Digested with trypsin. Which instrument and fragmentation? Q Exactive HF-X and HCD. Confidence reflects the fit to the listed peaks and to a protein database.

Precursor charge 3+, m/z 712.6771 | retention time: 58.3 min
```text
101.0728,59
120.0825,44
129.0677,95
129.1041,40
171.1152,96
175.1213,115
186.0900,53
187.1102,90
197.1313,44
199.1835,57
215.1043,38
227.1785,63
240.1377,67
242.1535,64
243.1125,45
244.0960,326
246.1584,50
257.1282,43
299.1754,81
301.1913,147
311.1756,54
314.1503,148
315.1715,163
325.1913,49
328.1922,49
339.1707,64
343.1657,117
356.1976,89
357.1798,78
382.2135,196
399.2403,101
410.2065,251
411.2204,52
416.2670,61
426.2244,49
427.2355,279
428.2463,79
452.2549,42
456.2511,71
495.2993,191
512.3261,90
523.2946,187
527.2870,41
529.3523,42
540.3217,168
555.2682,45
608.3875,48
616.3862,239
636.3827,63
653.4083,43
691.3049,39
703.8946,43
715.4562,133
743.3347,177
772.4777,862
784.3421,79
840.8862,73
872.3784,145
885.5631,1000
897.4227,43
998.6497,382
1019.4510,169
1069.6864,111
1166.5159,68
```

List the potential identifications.
GADVLLADTNFFEGMENHR, firm, 99%

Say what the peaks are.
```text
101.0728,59 a2
120.0825,44 imm. F
129.0677,95 b2
129.1041,40 ?
171.1152,96 ?
175.1213,115 y1
186.0900,53 ?
187.1102,90 ?
197.1313,44 ?
199.1835,57 ?
215.1043,38 ?
227.1785,63 ?
240.1377,67 ?
242.1535,64 ?
243.1125,45 ?
244.0960,326 b3
246.1584,50 ?
257.1282,43 ?
299.1754,81 ?
301.1913,147 ?
311.1756,54 ?
314.1503,148 ?
315.1715,163 a4
325.1913,49 ?
328.1922,49 int. DVL
339.1707,64 ?
343.1657,117 b4
356.1976,89 ?
357.1798,78 ?
382.2135,196 ?
399.2403,101 ?
410.2065,251 ?
411.2204,52 ?
416.2670,61 ?
426.2244,49 y3
427.2355,279 ?
428.2463,79 ?
452.2549,42 ?
456.2511,71 b5
495.2993,191 ?
512.3261,90 ?
523.2946,187 ?
527.2870,41 ?
529.3523,42 ?
540.3217,168 ?
555.2682,45 y4
608.3875,48 ?
616.3862,239 ?
636.3827,63 ?
653.4083,43 ?
691.3049,39 y11^2
703.8946,43 ?
715.4562,133 ?
743.3347,177 y6
772.4777,862 ?
784.3421,79 y13^2
840.8862,73 y14^2
872.3784,145 y7
885.5631,1000 ?
897.4227,43 y15^2
998.6497,382 ?
1019.4510,169 y8
1069.6864,111 ?
1166.5159,68 y9
```
Another precursor seems to contribute: LGANAILGVSIAVAR, 2+, precursor 712.94. Ions: b2 171.1152, b3 242.1535, y2 246.1584, b4 356.1976, y4 416.2670, b5 427.2355, y5 529.3523, b6 540.3217, y6 616.3862, b7 653.4083, y7 715.4562, y8 772.4777, y9 885.5631, y10 998.6497, y11 1069.6864